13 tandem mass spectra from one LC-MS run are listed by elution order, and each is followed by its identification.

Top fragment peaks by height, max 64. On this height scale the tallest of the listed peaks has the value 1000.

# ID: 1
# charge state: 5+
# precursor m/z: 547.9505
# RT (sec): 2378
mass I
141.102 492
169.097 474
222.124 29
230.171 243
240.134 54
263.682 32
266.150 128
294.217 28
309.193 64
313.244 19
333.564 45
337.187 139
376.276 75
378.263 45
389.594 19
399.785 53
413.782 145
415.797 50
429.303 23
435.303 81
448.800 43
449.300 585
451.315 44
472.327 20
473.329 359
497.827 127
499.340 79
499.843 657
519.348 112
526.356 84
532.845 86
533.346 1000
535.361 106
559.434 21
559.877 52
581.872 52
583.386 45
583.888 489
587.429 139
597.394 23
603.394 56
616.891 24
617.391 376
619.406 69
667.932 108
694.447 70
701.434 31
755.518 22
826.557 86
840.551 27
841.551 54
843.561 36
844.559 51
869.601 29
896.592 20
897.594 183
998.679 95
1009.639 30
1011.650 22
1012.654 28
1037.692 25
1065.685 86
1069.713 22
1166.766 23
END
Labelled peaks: [(376.28, "y1+ +K(tmt)"), (473.33, "y2+ +P"), (415.80, "y3++ +K(tmt)"), (451.32, "y4++ +A"), (998.68, "y5+ +P"), (499.84, "y5++"), (333.56, "y5+++"), (1069.71, "y6+ +A"), (535.36, "y6++"), (1166.77, "y7+ +P"), (583.89, "y7++"), (389.59, "y7+++"), (619.41, "y8++ +A"), (667.93, "y9++ +P"), (587.43, "b1+ +(tmt)-K(tmt)"), (294.22, "b1++"), (755.52, "b3+ +PA"), (378.26, "b3++"), (826.56, "b4+ +A"), (413.78, "b4++"), (897.59, "b5+ +A"), (449.30, "b5++"), (497.83, "b6++ +P"), (1065.69, "b7+ +A"), (533.35, "b7++"), (581.87, "b8++ +P"), (617.39, "b9++ +A"), (701.43, "b11++ +PA"), (559.43, "a1+"), (869.60, "a5+"), (1037.69, "a7+"), (141.10, "internal PA-CO"), (169.10, "internal PA"), (240.13, "internal PAA"), (266.15, "internal PAP"), (337.19, "internal APAP"), (429.30, "internal AK(tmt)"), (526.36, "internal PAK(tmt)"), (597.39, "internal APAK(tmt)"), (694.45, "internal PAPAK(tmt)"), (230.17, "cleaved tag")]
Interpretation: (tmt)-K(tmt)PAAAPAPAPAPAPAPAK(tmt)PK(tmt) (very strong, 99%)
Modifications: a TMT 6/10/11-plex tag on the N-terminus, a TMT 6/10/11-plex tag on K1, a TMT 6/10/11-plex tag on K18 and a TMT 6/10/11-plex tag on K20 | Order not shown by the fragments: P2-A3, P10-A11

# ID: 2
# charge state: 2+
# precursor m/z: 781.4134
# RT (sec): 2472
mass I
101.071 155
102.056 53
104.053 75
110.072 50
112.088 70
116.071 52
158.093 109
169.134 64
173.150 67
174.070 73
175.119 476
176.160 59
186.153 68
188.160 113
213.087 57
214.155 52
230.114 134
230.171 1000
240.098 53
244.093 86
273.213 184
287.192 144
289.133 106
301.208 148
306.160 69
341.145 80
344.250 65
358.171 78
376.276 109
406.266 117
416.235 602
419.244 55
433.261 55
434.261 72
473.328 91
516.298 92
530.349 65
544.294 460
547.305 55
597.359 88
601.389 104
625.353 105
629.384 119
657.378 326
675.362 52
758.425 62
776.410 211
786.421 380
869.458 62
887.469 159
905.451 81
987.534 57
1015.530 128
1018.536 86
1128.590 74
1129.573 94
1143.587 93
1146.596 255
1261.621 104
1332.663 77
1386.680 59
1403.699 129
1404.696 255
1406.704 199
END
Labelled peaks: [(175.12, "y1+ +R"), (306.16, "y2+ +M"), (419.24, "y3+ +L"), (547.31, "y4+ +Q"), (675.36, "y5+ +Q"), (776.41, "y6+ +T"), (905.45, "y7+ +E"), (1018.54, "y8+ +I"), (1146.60, "y9+ +Q"), (1261.62, "y10+ +D"), (301.21, "b1+ +(tmt)-A"), (416.24, "b2+ +D"), (544.29, "b3+ +Q"), (657.38, "b4+ +I"), (786.42, "b5+ +E"), (887.47, "b6+ +T"), (1015.53, "b7+ +Q"), (1143.59, "b8+ +Q"), (158.09, "y1-NH3+"), (289.13, "y2-NH3+"), (1128.59, "y9-H2O+"), (1129.57, "y9-NH3+"), (869.46, "b6-H2O+"), (273.21, "a1+"), (516.30, "a3+"), (629.38, "a4+"), (758.43, "a5+"), (987.53, "a7+"), (230.11, "internal TQ"), (244.09, "internal DQ"), (358.17, "internal TQQ"), (101.07, "imm(Q)"), (102.06, "imm(E)"), (104.05, "imm(M)"), (112.09, "imm(R-NH3)"), (230.17, "cleaved tag")]
Interpretation: (tmt)-ADQIETQQLMR (very strong, 99%)
Modifications: a TMT 6/10/11-plex tag on the N-terminus | Order not shown by the fragments: none

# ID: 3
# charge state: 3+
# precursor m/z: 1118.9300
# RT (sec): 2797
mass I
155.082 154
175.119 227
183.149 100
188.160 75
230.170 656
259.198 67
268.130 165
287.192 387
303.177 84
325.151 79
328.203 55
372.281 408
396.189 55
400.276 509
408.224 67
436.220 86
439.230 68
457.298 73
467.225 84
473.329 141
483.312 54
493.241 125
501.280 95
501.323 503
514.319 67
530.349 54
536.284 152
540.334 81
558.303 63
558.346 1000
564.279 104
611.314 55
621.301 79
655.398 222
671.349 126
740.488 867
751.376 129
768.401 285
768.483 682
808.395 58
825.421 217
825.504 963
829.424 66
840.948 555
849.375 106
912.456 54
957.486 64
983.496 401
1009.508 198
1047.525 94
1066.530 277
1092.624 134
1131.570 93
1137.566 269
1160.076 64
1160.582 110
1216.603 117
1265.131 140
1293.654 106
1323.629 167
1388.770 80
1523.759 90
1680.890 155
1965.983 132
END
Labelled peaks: [(175.12, "y1+ +R"), (303.18, "y3+ +GA"), (983.50, "y11+"), (287.19, "b1+ +(tmt)-G"), (400.28, "b2+ +L"), (501.32, "b3+ +T"), (558.35, "b4+ +G"), (655.40, "b5+ +P"), (768.48, "b6+ +I"), (825.50, "b7+ +G"), (1965.98, "y19-NH3+"), (1047.53, "y21-NH3++"), (1131.57, "y23-NH3++"), (1160.08, "y24-NH3++"), (483.31, "b3-H2O+"), (540.33, "b4-H2O+"), (259.20, "a1+"), (372.28, "a2+"), (473.33, "a3+"), (530.35, "a4+"), (740.49, "a6+"), (155.08, "internal GP"), (396.19, "internal PGPSG"), (436.22, "internal PPGPS"), (493.24, "internal PPGPSG"), (230.17, "cleaved tag"), (1160.58, "y24-NH3++ iso1")]
Interpretation: (tmt)-GLTGPIGPPGPAGANGEK(tmt)GEVGPPGPSGSTGAR (strong, 90%)
Modifications: a TMT 6/10/11-plex tag on the N-terminus and a TMT 6/10/11-plex tag on K18 | Order not shown by the fragments: P8-G22, P23-T30, G31-A32

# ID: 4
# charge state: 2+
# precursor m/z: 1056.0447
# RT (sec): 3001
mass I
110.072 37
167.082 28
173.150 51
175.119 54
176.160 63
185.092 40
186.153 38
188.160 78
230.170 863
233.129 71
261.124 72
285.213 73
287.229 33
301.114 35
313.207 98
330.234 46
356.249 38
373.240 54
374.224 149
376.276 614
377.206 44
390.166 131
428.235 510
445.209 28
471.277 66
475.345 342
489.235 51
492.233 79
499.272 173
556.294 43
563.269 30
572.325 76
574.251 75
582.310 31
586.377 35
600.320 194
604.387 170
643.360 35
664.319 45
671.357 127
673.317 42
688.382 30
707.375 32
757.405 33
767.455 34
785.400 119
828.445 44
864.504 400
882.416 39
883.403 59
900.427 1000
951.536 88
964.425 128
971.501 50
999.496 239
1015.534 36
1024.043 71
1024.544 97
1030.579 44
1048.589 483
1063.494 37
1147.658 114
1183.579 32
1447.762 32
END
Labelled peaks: [(376.28, "y1+ +K(tmt)"), (475.35, "y2+ +V"), (604.39, "y3+ +E"), (767.46, "y4+ +Y"), (864.50, "y5+ +P"), (951.54, "y6+ +S"), (1048.59, "y7+ +P"), (1147.66, "y8+ +V"), (1447.76, "y11+ +AND"), (377.21, "b1+ +(tmt)-M(ox)"), (492.23, "b2+ +D"), (563.27, "b3+ +A"), (664.32, "b4+ +T"), (964.43, "b7+ +AND"), (1063.49, "b8+ +V"), (586.38, "y3-H2O+"), (1030.58, "y7-H2O+"), (428.24, "b2-CH4SO+"), (499.27, "b3-CH4SO+"), (600.32, "b4-CH4SO+"), (671.36, "b5-CH4SO+"), (785.40, "b6-CH4SO+"), (900.43, "b7-CH4SO+"), (999.50, "b8-CH4SO+"), (1183.58, "b10-CH4SO+"), (1024.04, "p-CH4SO++"), (301.11, "internal AND"), (390.17, "internal PYE"), (445.21, "internal PSPY"), (489.24, "internal PYEV"), (574.25, "internal PSPYE"), (673.32, "internal PSPYEV"), (230.17, "cleaved tag"), (1024.54, "p-CH4SO++ iso1")]
Interpretation: (tmt)-M(ox)DATANDVPSPYEVK(tmt) (very strong, 99%)
Modifications: a TMT 6/10/11-plex tag on the N-terminus, oxidation on M1 and a TMT 6/10/11-plex tag on K15 | Order not shown by the fragments: A5-D7

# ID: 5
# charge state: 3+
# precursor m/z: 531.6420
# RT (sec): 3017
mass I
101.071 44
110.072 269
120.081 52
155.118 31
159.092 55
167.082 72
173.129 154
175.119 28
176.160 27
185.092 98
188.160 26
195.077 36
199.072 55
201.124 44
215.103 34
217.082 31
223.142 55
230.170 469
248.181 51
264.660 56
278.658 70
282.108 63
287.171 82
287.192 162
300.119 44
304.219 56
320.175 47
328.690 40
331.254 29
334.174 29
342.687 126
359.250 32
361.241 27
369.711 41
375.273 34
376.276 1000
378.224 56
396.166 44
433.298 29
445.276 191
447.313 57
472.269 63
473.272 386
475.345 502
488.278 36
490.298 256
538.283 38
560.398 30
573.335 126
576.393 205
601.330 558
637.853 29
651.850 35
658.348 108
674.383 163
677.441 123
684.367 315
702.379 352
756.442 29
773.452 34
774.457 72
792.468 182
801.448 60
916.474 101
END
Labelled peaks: [(376.28, "y1+ +K(tmt)"), (475.35, "y2+ +V"), (576.39, "y3+ +T"), (677.44, "y4+ +T"), (792.47, "y5+ +D"), (287.19, "b1+ +(tmt)-G"), (473.27, "b2+ +W"), (601.33, "b3+ +Q"), (702.38, "b4+ +T"), (801.45, "b5+ +V"), (916.47, "b6+ +D"), (359.25, "y1-NH3+"), (774.46, "y5-H2O+"), (488.28, "y7-NH3++"), (684.37, "b4-H2O+"), (445.28, "a2+"), (573.34, "a3+"), (674.38, "a4+"), (773.45, "a5+"), (173.13, "internal TV-CO"), (199.07, "internal DT-H2O"), (201.12, "internal TV"), (215.10, "internal VD"), (217.08, "internal DT"), (101.07, "imm(Q)"), (159.09, "imm(W)"), (230.17, "cleaved tag")]
Interpretation: (tmt)-GWQTVDTTVK(tmt) (very strong, 99%)
Modifications: a TMT 6/10/11-plex tag on the N-terminus and a TMT 6/10/11-plex tag on K10 | Order not shown by the fragments: none

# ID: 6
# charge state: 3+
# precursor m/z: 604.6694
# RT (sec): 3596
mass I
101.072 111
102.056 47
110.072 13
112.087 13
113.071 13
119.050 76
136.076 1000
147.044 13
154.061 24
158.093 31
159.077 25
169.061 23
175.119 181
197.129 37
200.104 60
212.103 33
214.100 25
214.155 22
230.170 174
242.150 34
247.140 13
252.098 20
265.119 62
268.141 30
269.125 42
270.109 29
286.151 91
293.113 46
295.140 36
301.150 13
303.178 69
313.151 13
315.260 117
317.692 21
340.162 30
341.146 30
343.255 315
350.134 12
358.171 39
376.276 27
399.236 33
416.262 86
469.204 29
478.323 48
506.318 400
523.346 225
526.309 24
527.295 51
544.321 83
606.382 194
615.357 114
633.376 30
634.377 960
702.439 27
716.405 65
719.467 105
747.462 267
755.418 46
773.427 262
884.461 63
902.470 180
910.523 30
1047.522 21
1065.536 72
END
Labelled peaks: [(175.12, "y1+ +R"), (303.18, "y2+ +Q"), (416.26, "y3+ +I"), (544.32, "y4+ +Q"), (615.36, "y5+ +A"), (716.41, "y6+ +T"), (773.43, "y7+ +G"), (902.47, "y8+ +E"), (1065.54, "y9+ +Y"), (343.26, "b1+ +(tmt)-I"), (506.32, "b2+ +Y"), (634.38, "b3+ +Q"), (747.46, "b4+ +I"), (910.52, "b5+ +Y"), (158.09, "y1-NH3+"), (286.15, "y2-NH3+"), (399.24, "y3-NH3+"), (526.31, "y4-H2O+"), (527.30, "y4-NH3+"), (755.42, "y7-H2O+"), (884.46, "y8-H2O+"), (1047.52, "y9-H2O+"), (315.26, "a1+"), (478.32, "a2+"), (606.38, "a3+"), (719.47, "a4+"), (159.08, "internal GT"), (200.10, "internal AQ"), (214.16, "internal QI-CO"), (242.15, "internal QI"), (265.12, "internal YE-CO"), (293.11, "internal YE"), (301.15, "internal TAQ"), (350.13, "internal YEG"), (358.17, "internal GTAQ"), (101.07, "imm(Q)"), (102.06, "imm(E)"), (112.09, "imm(R-NH3)"), (136.08, "imm(Y)"), (230.17, "cleaved tag")]
Interpretation: (tmt)-IYQIYEGTAQIQR (very strong, 99%)
Modifications: a TMT 6/10/11-plex tag on the N-terminus | Order not shown by the fragments: none

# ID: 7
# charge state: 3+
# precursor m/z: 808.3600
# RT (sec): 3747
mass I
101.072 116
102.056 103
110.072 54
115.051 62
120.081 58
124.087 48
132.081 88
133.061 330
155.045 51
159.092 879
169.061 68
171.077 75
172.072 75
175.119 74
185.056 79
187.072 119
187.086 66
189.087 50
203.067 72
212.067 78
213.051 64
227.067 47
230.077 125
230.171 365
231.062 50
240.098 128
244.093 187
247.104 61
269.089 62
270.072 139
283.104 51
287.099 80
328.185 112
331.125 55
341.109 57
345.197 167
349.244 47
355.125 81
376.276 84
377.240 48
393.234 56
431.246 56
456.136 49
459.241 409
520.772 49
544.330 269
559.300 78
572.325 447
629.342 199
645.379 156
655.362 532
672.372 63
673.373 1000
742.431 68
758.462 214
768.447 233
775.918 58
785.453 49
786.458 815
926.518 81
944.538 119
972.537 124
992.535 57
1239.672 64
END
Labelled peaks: [(133.06, "y1+ +N"), (247.10, "y2+ +N"), (345.20, "b1+ +(tmt)-D"), (459.24, "b2+ +N"), (572.33, "b3+ +L"), (673.37, "b4+ +T"), (786.46, "b5+ +L"), (972.54, "b6+ +W"), (115.05, "y1-H2O+"), (230.08, "y2-NH3+"), (287.10, "y3-NH3+"), (655.36, "b4-H2O+"), (768.45, "b5-H2O+"), (431.25, "a2+"), (544.33, "a3+"), (645.38, "a4+"), (758.46, "a5+"), (944.54, "a6+"), (169.06, "internal GE-H2O"), (171.08, "internal TS-H2O"), (172.07, "internal GN"), (185.06, "internal SD-H2O"), (187.07, "internal GE"), (189.09, "internal TS"), (203.07, "internal SD"), (231.06, "internal DD"), (244.09, "internal DQ"), (331.13, "internal SDQ"), (101.07, "imm(Q)"), (102.06, "imm(E)"), (159.09, "imm(W)"), (230.17, "cleaved tag")]
Interpretation: (tmt)-DNLTLWTSDQQDDDGGEGNN (strong, 90%)
Modifications: a TMT 6/10/11-plex tag on the N-terminus | Order not shown by the fragments: T7-G18

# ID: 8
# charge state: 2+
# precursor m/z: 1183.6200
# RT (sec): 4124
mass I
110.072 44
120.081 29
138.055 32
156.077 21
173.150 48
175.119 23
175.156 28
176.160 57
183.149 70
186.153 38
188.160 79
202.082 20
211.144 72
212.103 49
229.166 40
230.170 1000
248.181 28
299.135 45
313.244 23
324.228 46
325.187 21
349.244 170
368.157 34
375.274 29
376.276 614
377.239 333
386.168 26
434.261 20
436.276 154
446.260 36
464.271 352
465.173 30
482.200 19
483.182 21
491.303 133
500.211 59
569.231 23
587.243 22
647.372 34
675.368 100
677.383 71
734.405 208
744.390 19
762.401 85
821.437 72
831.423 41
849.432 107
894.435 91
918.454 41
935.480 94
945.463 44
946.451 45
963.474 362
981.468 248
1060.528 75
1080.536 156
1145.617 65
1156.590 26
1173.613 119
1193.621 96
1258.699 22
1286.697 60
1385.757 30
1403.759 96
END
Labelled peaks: [(376.28, "y1+ +K(tmt)"), (491.30, "y2+ +D"), (677.38, "y3+ +W"), (734.41, "y4+ +G"), (894.44, "y5+ +C(cam)"), (981.47, "y6+ +S"), (1080.54, "y7+ +V"), (1193.62, "y8+ +I"), (1403.76, "y10+ +PI"), (377.24, "b1+ +(tmt)-F"), (464.27, "b2+ +S"), (675.37, "b4+ +PN"), (762.40, "b5+ +S"), (849.43, "b6+ +S"), (963.47, "b7+ +N"), (1060.53, "b8+ +P"), (1173.61, "b9+ +I"), (1286.70, "b10+ +I"), (1385.76, "b11+ +V"), (446.26, "b2-H2O+"), (744.39, "b5-H2O+"), (831.42, "b6-H2O+"), (945.46, "b7-H2O+"), (946.45, "b7-NH3+"), (1156.59, "b9-NH3+"), (349.24, "a1+"), (436.28, "a2+"), (647.37, "a4+"), (821.44, "a6+"), (935.48, "a7+"), (1145.62, "a9+"), (1258.70, "a10+"), (183.15, "internal PI-CO"), (202.08, "internal NS"), (211.14, "internal PI"), (212.10, "internal PN"), (299.14, "internal SPN"), (324.23, "internal PII"), (325.19, "internal NPI"), (386.17, "internal SPNS"), (500.21, "internal PNSSN"), (120.08, "imm(F)"), (230.17, "cleaved tag")]
Interpretation: (tmt)-FSPNSSNPIIVSC(cam)GWDK(tmt) (very strong, 99%)
Modifications: a TMT 6/10/11-plex tag on the N-terminus, carbamidomethylation on C13 and a TMT 6/10/11-plex tag on K17 | Order not shown by the fragments: P3-N4

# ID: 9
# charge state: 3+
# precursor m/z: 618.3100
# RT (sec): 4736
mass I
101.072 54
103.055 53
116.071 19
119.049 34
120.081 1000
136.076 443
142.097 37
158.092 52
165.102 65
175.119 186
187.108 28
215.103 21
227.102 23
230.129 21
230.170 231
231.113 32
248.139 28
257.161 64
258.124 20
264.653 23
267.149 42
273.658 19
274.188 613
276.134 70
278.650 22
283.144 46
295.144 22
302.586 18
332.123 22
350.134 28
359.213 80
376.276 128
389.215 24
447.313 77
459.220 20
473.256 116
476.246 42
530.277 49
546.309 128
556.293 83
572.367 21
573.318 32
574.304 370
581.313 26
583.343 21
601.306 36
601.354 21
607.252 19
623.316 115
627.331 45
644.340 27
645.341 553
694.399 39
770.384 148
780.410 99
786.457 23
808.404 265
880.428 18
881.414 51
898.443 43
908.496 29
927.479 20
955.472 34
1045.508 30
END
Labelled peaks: [(175.12, "y1+ +R"), (274.19, "y2+ +V"), (389.22, "y3+ +D"), (476.25, "y4+ +S"), (623.32, "y5+ +F"), (770.38, "y6+ +F"), (898.44, "y7+ +Q"), (1045.51, "y8+ +F"), (359.21, "b1+ +(tmt)-E"), (473.26, "b2+ +N"), (574.30, "b3+ +T"), (645.34, "b4+ +A"), (808.40, "b5+ +Y"), (955.47, "b6+ +F"), (158.09, "y1-NH3+"), (257.16, "y2-NH3+"), (459.22, "y4-NH3+"), (880.43, "y7-H2O+"), (881.41, "y7-NH3+"), (556.29, "b3-H2O+"), (627.33, "b4-H2O+"), (546.31, "a3+"), (780.41, "a5+"), (927.48, "a6+"), (187.11, "internal DV-CO"), (215.10, "internal DV"), (248.14, "internal FQ-CO"), (267.15, "internal FF-CO"), (276.13, "internal FQ"), (295.14, "internal FF"), (332.12, "internal FSD-H2O"), (350.13, "internal FSD"), (101.07, "imm(Q)"), (120.08, "imm(F)"), (136.08, "imm(Y)"), (230.17, "cleaved tag")]
Interpretation: (tmt)-ENTAYFQFFSDVR (very strong, 99%)
Modifications: a TMT 6/10/11-plex tag on the N-terminus | Order not shown by the fragments: none

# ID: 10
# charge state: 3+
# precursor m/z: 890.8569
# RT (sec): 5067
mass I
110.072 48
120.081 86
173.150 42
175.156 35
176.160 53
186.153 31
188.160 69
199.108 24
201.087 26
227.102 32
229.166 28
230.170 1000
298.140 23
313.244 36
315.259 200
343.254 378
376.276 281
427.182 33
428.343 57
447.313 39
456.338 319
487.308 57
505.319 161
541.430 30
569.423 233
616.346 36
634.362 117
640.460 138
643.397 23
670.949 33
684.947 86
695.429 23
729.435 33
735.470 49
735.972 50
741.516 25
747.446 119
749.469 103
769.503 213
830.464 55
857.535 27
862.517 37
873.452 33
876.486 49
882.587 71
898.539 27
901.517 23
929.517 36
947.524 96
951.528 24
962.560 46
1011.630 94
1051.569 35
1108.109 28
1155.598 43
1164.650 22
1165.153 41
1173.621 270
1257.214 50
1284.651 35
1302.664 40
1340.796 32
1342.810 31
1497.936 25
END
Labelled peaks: [(376.28, "y1+ +K(tmt)"), (505.32, "y2+ +E"), (634.36, "y3+ +E"), (747.45, "y4+ +I"), (876.49, "y5+ +E"), (947.52, "y6+ +A"), (1173.62, "y8+ +PE"), (1302.66, "y9+ +E"), (830.46, "y10++ +K(tmt)"), (951.53, "y12++ +LE"), (1051.57, "y14++ +AE"), (1108.11, "y15++ +L"), (1164.65, "y16++ +L"), (343.25, "b1+ +(tmt)-L"), (456.34, "b2+ +L"), (569.42, "b3+ +L"), (640.46, "b4+ +A"), (769.50, "b5+ +E"), (882.59, "b6+ +L"), (1011.63, "b7+ +E"), (684.95, "b8++ +K(tmt)"), (1497.94, "b9+ +E"), (749.47, "b9++"), (862.52, "b11++ +PE"), (962.56, "b13++ +AE"), (487.31, "y2-H2O+"), (616.35, "y3-H2O+"), (729.44, "y4-H2O+"), (929.52, "y6-H2O+"), (1284.65, "y9-H2O+"), (315.26, "a1+"), (428.34, "a2+"), (541.43, "a3+"), (199.11, "internal EP-CO"), (201.09, "internal AE"), (227.10, "internal EP"), (298.14, "internal PEA"), (427.18, "internal EPEA"), (230.17, "cleaved tag"), (1165.15, "y16++ iso1")]
Interpretation: (tmt)-LLLAELEK(tmt)EPEAEIEEK(tmt) (very strong, 99%)
Modifications: a TMT 6/10/11-plex tag on the N-terminus, a TMT 6/10/11-plex tag on K8 and a TMT 6/10/11-plex tag on K17 | Order not shown by the fragments: P10-E11

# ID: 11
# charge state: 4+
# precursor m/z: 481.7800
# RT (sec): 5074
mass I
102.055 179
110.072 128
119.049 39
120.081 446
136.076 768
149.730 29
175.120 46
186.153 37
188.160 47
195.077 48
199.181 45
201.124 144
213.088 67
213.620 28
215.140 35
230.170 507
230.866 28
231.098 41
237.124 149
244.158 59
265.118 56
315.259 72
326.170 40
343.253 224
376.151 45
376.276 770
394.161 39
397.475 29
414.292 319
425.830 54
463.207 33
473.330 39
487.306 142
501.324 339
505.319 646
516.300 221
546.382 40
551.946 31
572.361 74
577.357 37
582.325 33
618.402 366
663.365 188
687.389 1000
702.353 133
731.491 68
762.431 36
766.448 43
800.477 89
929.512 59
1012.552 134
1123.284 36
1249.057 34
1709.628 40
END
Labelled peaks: [(376.28, "y1+ +K(tmt)"), (505.32, "y2+ +E"), (618.40, "y3+ +L"), (731.49, "y4+ +L"), (343.25, "b1+ +(tmt)-L"), (414.29, "b2+ +A"), (501.32, "b3+ +S"), (572.36, "b4+ +A"), (687.39, "b5+ +D"), (800.48, "b6+ +I"), (929.51, "b7+ +E"), (487.31, "y2-H2O+"), (244.16, "y2-H2O++"), (1012.55, "b8-H2O+"), (315.26, "a1+"), (473.33, "a3+"), (213.09, "internal ET-H2O"), (231.10, "internal ET"), (237.12, "internal TY-CO"), (265.12, "internal TY"), (376.15, "internal ETY-H2O"), (394.16, "internal ETY"), (102.06, "imm(E)"), (136.08, "imm(Y)"), (230.17, "cleaved tag")]
Interpretation: (tmt)-LASADIETYLLEK(tmt) (strong, 90%)
Modifications: a TMT 6/10/11-plex tag on the N-terminus and a TMT 6/10/11-plex tag on K13 | Order not shown by the fragments: T8-Y9

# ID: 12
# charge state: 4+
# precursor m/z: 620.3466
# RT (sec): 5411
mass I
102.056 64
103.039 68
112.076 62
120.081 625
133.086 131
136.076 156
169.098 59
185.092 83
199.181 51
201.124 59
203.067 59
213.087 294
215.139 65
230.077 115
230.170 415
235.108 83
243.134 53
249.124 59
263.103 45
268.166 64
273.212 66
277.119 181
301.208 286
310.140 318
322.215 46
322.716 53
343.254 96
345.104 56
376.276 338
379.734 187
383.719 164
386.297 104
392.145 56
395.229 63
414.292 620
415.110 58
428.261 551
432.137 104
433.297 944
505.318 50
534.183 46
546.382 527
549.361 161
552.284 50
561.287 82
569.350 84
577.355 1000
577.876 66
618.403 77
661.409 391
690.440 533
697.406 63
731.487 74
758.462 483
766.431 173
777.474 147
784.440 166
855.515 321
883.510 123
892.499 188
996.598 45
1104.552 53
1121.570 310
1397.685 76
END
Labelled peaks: [(376.28, "y1+ +K(tmt)"), (433.30, "y2+ +G"), (546.38, "y3+ +I"), (661.41, "y4+ +D"), (758.46, "y5+ +P"), (379.73, "y5++"), (855.52, "y6+ +P"), (428.26, "y6++"), (301.21, "b1+ +(tmt)-A"), (414.29, "b2+ +L"), (577.36, "b3+ +Y"), (690.44, "b4+ +L"), (777.47, "b5+ +S"), (892.50, "b6+ +D"), (1121.57, "b8+ +ND"), (1397.69, "b10+ +FE"), (1104.55, "b8-NH3+"), (273.21, "a1+"), (386.30, "a2+"), (549.36, "a3+"), (185.09, "internal PD-CO"), (201.12, "internal LS"), (203.07, "internal SD"), (213.09, "internal PD"), (215.14, "internal EI-CO"), (230.08, "internal DN"), (235.11, "internal DF-CO"), (243.13, "internal EI"), (249.12, "internal FE-CO"), (263.10, "internal DF"), (277.12, "internal FE"), (310.14, "internal PPD"), (345.10, "internal DND"), (392.15, "internal DFE"), (432.14, "internal SDND"), (102.06, "imm(E)"), (120.08, "imm(F)"), (136.08, "imm(Y)"), (230.17, "cleaved tag")]
Interpretation: (tmt)-ALYLSDNDFEILPPDIGK(tmt) (very strong, 99%)
Modifications: a TMT 6/10/11-plex tag on the N-terminus and a TMT 6/10/11-plex tag on K18 | Order not shown by the fragments: N7-D8, F9-E10

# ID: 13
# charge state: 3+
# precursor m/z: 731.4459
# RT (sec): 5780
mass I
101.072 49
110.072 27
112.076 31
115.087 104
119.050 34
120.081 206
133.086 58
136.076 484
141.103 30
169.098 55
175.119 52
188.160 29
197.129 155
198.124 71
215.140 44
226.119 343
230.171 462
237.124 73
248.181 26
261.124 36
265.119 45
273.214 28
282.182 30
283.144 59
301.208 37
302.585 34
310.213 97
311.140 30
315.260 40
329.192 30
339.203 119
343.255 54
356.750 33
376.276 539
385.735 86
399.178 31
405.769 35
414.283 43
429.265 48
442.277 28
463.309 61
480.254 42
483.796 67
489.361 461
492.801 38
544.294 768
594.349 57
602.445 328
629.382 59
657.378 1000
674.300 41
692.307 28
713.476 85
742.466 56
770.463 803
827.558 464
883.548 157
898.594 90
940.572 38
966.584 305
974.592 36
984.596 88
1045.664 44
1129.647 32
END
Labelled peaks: [(376.28, "y1+ +K(tmt)"), (489.36, "y2+ +L"), (602.45, "y3+ +L"), (827.56, "y5+ +PQ"), (414.28, "y5++"), (898.59, "y6+ +A"), (1045.66, "y7+ +F"), (301.21, "b1+ +(tmt)-A"), (429.27, "b3+ +GA"), (544.29, "b4+ +D"), (657.38, "b5+ +I"), (770.46, "b6+ +I"), (883.55, "b7+ +I"), (984.60, "b8+ +T"), (713.48, "y4-NH3+"), (405.77, "y5-NH3++"), (966.58, "b8-H2O+"), (1129.65, "b9-H2O+"), (273.21, "a1+"), (629.38, "a5+"), (742.47, "a6+"), (141.10, "internal AP-CO"), (169.10, "internal AP"), (197.13, "internal IT-H2O"), (198.12, "internal PQ-CO"), (215.14, "internal IT"), (226.12, "internal PQ"), (237.12, "internal TY-CO"), (265.12, "internal TY"), (283.14, "internal YF-CO"), (311.14, "internal YF"), (339.20, "internal PQL"), (101.07, "imm(Q)"), (120.08, "imm(F)"), (136.08, "imm(Y)"), (230.17, "cleaved tag")]
Interpretation: (tmt)-AGADIIITYFAPQLLK(tmt) (very strong, 99%)
Modifications: a TMT 6/10/11-plex tag on the N-terminus and a TMT 6/10/11-plex tag on K16 | Order not shown by the fragments: G2-A3, P12-Q13

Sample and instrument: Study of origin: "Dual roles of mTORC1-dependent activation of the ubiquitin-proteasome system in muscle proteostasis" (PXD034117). Organism: Mus musculus. Experimental condition: material: skeletal muscle. The digest was prepared with trypsin. MS used: Q Exactive HF.